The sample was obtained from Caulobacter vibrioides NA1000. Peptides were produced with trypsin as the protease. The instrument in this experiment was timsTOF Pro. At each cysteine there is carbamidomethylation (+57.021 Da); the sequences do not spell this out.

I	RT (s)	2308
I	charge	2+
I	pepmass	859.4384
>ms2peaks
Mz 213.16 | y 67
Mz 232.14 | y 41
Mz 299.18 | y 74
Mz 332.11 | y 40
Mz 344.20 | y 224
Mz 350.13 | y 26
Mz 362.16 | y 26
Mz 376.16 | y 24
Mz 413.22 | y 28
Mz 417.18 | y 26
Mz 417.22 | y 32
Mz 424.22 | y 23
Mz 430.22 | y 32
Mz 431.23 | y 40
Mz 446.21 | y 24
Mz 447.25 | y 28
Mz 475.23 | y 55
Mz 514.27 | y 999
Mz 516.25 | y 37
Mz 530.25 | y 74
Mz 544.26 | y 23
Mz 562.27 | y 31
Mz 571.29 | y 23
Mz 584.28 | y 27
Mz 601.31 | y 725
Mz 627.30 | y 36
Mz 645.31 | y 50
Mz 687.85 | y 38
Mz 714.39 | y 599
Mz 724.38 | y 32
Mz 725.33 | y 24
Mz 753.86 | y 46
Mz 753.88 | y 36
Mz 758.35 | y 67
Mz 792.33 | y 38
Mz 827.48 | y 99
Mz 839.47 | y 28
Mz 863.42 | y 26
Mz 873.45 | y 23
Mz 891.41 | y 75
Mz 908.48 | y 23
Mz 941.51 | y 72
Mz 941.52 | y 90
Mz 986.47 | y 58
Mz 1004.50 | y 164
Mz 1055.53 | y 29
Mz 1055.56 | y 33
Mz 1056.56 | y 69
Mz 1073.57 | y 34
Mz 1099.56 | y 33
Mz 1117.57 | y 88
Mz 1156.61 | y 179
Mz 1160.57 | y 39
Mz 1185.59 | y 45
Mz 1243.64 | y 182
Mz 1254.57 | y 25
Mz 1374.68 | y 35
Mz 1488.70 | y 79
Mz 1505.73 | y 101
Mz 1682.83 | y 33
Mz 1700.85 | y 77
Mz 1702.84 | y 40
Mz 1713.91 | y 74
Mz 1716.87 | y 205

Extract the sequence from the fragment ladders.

The uncharged mass of the precursor at m/z 859.4384 (2+) is 1716.862 Da.

Take water plus a proton (19.018) as the start and read the y series from the C-terminus:
y2 232.14: +213.12 = a gap that could be G + R, or N + V
y4 417.22: +185.08 = a gap that could be A + N, or G + Q
y5 514.27: +97.05 = P
y6 601.31: +87.04 = S
y7 714.39: +113.08 = L/I
y8 827.48: +113.09 = L/I
y9 941.51: +114.03 = N
y10 1055.56: +114.05 = N
y11 1156.61: +101.05 = T
y12 1243.64: +87.03 = S
y13 1374.68: +131.04 = M
y14 1505.73: +131.05 = M
Intact peptide (MH+) less the final y ion: 212.14 = a gap that could be L/I + V

The b series goes from the N-terminus, and its starting value is a proton (1.007):
b2 213.16: +212.15 = a gap that could be L/I + V
b3 344.20: +131.04 = M
b5 562.27: +218.07 = a gap that could be A + M(+15.99), or M + S
b 891.41: +329.14 = an unresolved gap
b 1004.50: +113.09 = L/I
b 1117.57: +113.07 = L/I

Combined: [212.15]MMSTNNLLSP[185.08][213.12]. These steps give only the mass of each gap. Read L as L or I.

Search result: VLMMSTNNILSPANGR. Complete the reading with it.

- VL: calculated 212.152, observed 212.15
- AN: calculated 185.080, observed 185.08
- GR: calculated 213.123, observed 213.12
Total: 1716.865 Da calculated, 1716.862 Da from the precursor.

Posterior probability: 0.99
Interpreted peaks: 514.27 = y5; 601.31 = y6; 714.39 = y7; 344.20 = b3; 1243.64 = y12; 1156.61 = y11; 1004.50 = b9; 1505.73 = y14; 827.48 = y8; 1117.57 = b10; 1488.70 = y14-NH3; 891.41 = b8; 941.51 = y9; 213.16 = b2; 986.47 = b9-H2O; 645.31 = b6-H2O; 232.14 = y2; 687.85 = y13++; 1374.68 = y13; 1055.56 = y10; 1099.56 = b10-H2O; 417.22 = y4; 562.27 = b5; 584.28 = y6-NH3; 417.18 = internal STNN; 544.26 = b5-H2O